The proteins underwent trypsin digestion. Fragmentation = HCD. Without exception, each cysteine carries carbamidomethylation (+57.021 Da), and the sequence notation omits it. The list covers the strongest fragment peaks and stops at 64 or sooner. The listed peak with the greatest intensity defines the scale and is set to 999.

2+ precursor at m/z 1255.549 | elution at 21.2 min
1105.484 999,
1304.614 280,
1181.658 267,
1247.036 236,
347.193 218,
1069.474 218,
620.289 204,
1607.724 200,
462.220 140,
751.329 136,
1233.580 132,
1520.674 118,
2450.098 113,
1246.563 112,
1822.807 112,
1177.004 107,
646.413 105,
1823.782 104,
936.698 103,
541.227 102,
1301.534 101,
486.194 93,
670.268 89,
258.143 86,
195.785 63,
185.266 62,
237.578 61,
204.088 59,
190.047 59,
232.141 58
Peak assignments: {"258.143": "b3", "347.193": "y3", "462.220": "y4", "541.227": "b6-H2O", "620.289": "y6", "670.268": "b7-H2O", "751.329": "y7", "1105.484": "y10", "1233.580": "y11", "1247.036": "prec-NH3²⁺", "1304.614": "y12", "1607.724": "y15", "1822.807": "y17"}
Candidate peptides:
1) ASVDGEESQSTDAKPQEMSADAEK - 99%
Elemental formula: C99H160N28O46S
Calculated monoisotopic mass: 2509.0762 Da
Matched intensity: 62%
Cleavages seen: 10 of 23
Precursor neutral mass: 2509.083 Da
Order not fixed by the main ion series: A1-V3, D4-E7, S8-Q9, S10-D12, P15-E17, S19-A20, A22-K24